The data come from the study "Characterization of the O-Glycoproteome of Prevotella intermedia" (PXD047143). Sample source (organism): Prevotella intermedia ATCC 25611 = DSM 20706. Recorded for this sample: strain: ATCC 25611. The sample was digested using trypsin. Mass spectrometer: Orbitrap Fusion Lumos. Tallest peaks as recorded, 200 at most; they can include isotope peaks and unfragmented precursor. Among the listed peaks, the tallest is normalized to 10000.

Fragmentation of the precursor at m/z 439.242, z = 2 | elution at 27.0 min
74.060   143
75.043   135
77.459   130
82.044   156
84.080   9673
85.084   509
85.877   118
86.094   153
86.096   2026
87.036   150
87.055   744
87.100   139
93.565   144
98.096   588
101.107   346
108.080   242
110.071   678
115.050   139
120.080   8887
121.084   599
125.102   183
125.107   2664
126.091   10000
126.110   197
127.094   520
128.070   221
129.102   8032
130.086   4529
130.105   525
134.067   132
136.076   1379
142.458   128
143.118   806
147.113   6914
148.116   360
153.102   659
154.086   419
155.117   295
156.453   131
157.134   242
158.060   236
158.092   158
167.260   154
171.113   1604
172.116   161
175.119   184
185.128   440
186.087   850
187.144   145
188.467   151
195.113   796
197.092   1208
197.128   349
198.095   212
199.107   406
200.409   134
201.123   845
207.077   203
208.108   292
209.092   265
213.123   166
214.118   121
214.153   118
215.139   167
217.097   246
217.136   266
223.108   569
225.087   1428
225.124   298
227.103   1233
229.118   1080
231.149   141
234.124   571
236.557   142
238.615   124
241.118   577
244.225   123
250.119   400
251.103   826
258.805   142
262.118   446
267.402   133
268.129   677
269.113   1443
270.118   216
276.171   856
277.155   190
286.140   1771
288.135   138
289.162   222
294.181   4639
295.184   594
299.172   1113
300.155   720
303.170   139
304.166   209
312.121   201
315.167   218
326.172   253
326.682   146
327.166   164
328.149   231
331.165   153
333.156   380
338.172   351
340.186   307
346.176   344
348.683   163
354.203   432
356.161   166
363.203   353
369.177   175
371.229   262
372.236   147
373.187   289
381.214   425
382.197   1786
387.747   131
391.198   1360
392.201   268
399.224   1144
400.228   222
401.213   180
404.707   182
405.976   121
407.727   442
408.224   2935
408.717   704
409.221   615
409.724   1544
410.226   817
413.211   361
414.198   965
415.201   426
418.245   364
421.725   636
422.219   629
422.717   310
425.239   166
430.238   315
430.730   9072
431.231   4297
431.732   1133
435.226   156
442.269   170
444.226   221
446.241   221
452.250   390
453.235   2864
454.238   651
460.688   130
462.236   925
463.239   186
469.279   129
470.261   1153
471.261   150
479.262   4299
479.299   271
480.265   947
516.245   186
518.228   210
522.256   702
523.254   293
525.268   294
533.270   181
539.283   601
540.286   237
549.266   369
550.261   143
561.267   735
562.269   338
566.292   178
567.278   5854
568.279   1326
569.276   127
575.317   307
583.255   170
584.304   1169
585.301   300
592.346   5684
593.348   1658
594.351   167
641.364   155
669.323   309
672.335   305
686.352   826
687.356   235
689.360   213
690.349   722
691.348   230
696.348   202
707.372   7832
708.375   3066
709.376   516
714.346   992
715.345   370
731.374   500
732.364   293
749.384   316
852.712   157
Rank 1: (ac)-KDIANFK
Confidence: 0.90
Chemical formula: C40H64N10O12
Backbone bonds with an ion: 6 of 6
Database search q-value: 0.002
Residues the ladder does not order: none
Marked peaks:
ion	m/z
K-NH3 immonium	84.080
K-NH3 immonium isotope	85.084
L/I immonium	86.096
N immonium	87.055
L/I immonium isotope	87.100
K immonium	101.107
F immonium	120.080
F immonium isotope	121.084
y1-H2O	129.102
y1-NH3	130.086
y1-H2O isotope	130.105
a1	143.118
y1	147.113
y1 isotope	148.116
int(IA-CO)	157.134
int(AN-CO)	158.092
b1	171.113
b1 isotope	172.116
int(IA)	185.128
int(AN)	186.087
int(DI-CO)	201.123
int(DI)	229.118
int(NF-CO)	234.124
int(NF)	262.118
b2-H2O	268.129
b2-NH3	269.113
b2-NH3 isotope	270.118
y2-H2O	276.171
y2-NH3	277.155
b2	286.140
y2	294.181
y2 isotope	295.184
int(IAN)	299.172
int(DIA)	300.155
int(ANF)	333.156
a3	371.229
a3 isotope	372.236
b3-H2O	381.214
b3-NH3	382.197
y3-NH3	391.198
y3-NH3 isotope	392.201
b3	399.224
b3 isotope	400.228
y3	408.224
int(DIAN)	414.198
int(DIAN) isotope	415.201
precursor-H2O++	430.238
precursor-NH3++	430.730
precursor-NH3++ isotope	431.231
precursor-NH3++ 2nd isotope	431.732
a4	442.269
int(IANF)	446.241
b4-H2O	452.250
b4-NH3	453.235
b4-NH3 isotope	454.238
y4-NH3	462.236
y4-NH3 isotope	463.239
b4	470.261
b4 isotope	471.261
y4	479.262
y4 isotope	480.265
b5-H2O	566.292
b5-NH3	567.278
b5-NH3 isotope	568.279
y5-NH3	575.317
b5	584.304
y5	592.346
y5 isotope	593.348
y5 2nd isotope	594.351
y6-H2O	689.360
y6-NH3	690.349
y6-NH3 isotope	691.348
y6	707.372
y6 isotope	708.375
y6 2nd isotope	709.376
b6-NH3	714.346
b6-NH3 isotope	715.345
b6	731.374